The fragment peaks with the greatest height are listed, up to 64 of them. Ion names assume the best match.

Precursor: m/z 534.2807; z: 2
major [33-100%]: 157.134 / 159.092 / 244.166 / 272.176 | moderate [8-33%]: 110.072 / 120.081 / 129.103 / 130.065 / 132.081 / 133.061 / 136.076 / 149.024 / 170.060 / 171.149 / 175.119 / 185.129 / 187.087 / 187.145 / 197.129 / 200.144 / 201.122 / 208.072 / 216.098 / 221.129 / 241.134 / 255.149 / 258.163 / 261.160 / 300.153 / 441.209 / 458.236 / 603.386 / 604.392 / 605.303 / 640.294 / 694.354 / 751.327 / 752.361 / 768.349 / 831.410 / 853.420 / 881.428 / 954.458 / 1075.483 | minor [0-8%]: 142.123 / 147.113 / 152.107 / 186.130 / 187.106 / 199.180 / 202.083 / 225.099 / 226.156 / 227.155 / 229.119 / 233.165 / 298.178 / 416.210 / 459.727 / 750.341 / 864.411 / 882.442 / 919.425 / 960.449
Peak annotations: [(175.119, "y1"), (458.236, "y4"), (605.303, "y5"), (752.361, "y6"), (853.420, "y7"), (954.458, "y8"), (441.209, "y4-NH3"), (197.129, "b2-H2O"), (298.178, "b3-H2O"), (187.145, "a2"), (120.081, "immonium F")]
Assignment: LTTFFPGER
P(correct): 99%
Formula: C50H74N12O14
Calculated monoisotopic mass: 1066.5447 Da
Precursor mass error: +2.0 ppm
Cleavages seen: 6 of 8
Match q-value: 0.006
Source protein: Methylcrotonoyl-CoA carboxylase subunit alpha (BJF96_g6294, A0A2J8FHI3)
Location: 592-600
Taxon: Verticillium dahliae
Residues whose order the peaks leave open: P6-E8

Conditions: The protease here was trypsin. For these measurements the instrument was Q Exactive and fragmentation was done by HCD.